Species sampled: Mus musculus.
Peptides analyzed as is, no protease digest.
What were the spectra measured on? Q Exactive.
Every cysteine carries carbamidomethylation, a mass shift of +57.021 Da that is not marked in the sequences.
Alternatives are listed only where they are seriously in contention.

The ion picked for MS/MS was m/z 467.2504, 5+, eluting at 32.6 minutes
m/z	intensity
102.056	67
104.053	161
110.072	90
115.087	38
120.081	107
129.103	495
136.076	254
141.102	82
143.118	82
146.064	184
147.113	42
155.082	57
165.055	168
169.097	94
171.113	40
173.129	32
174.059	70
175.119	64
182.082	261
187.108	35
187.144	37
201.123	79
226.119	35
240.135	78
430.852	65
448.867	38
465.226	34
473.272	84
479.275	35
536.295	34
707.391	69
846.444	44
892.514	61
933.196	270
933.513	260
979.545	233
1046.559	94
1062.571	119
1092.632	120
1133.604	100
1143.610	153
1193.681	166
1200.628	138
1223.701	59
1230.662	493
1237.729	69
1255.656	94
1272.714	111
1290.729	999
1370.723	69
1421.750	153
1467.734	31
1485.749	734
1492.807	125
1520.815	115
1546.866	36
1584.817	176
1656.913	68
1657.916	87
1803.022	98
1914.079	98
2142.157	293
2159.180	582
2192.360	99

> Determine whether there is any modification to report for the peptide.
Yes, the peptide bears acetylation on the N-terminus.

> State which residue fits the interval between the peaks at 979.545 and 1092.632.
Observed 113.087, residue mass 113.084, matched to leucine or isoleucine (L/I).

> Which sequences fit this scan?
[Acetyl]-MNNQKQQKPTLSGQRFKTR
Match confidence: 0.99

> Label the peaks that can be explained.
imm(M) 104.053
imm(F) 120.081
a1 146.064
b1 174.059
y1 175.119
y7 892.514
y8 979.545
y9 1092.632
y10 1193.681
y11-H2O 1272.714
y11 1290.729
y14-NH3 1657.916
y15 1803.022
y16-NH3 1914.079
y18-NH3 2142.157
y18 2159.180

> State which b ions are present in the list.
b1.

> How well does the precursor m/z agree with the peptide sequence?
The computed m/z is 467.2519; the error is therefore -3.2 ppm.